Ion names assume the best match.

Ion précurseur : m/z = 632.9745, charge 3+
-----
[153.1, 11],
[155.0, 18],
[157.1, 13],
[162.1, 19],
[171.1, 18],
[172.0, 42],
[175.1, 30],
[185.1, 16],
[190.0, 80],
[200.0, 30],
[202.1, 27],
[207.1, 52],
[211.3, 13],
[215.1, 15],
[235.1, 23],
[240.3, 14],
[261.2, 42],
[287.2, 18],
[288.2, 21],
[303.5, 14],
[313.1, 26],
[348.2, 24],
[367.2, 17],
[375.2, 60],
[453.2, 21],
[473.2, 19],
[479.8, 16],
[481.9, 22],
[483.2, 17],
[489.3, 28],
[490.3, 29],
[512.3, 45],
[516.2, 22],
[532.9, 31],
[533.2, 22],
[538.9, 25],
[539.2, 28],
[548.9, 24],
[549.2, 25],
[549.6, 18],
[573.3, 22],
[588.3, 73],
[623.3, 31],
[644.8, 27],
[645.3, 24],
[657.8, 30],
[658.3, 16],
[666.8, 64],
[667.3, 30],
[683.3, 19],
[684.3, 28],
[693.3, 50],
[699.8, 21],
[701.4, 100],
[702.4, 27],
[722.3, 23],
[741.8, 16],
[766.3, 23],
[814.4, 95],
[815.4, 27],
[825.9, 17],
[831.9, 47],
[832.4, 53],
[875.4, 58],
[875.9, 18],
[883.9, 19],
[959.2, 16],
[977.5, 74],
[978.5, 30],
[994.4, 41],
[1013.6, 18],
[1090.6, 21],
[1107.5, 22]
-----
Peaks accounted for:
261.2: y2+
375.2: y3+
533.2: b8-H2O++
588.3: y5+
683.3: y6-H2O+
684.3: y6-NH3+
699.8: y11++
701.4: y6+
702.4: y6+ 13C
814.4: y7+
815.4: y7+ 13C
875.9: b14++ or y14-H2O++
Peptide candidates:
1. KLEQPEY[+79.9663]DIINVNNK: confident
Formula: C80H130N21O30P
Theoretical neutral mass: 1895.9030 Da
Explained intensity: 24%
Precursor neutral mass: 1895.902 Da
Order not fixed by the main ion series: K1-Q4, P5-D8, N11-V12, N14-K15

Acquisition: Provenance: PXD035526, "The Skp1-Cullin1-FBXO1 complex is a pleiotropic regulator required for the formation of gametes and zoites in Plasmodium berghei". Sample species: Plasmodium berghei anka. Sample details: strain: ANKA; extract: anti-HA co-immunoprecipitation. Fragments were measured at unit resolution, so match them within 0.5 m/z.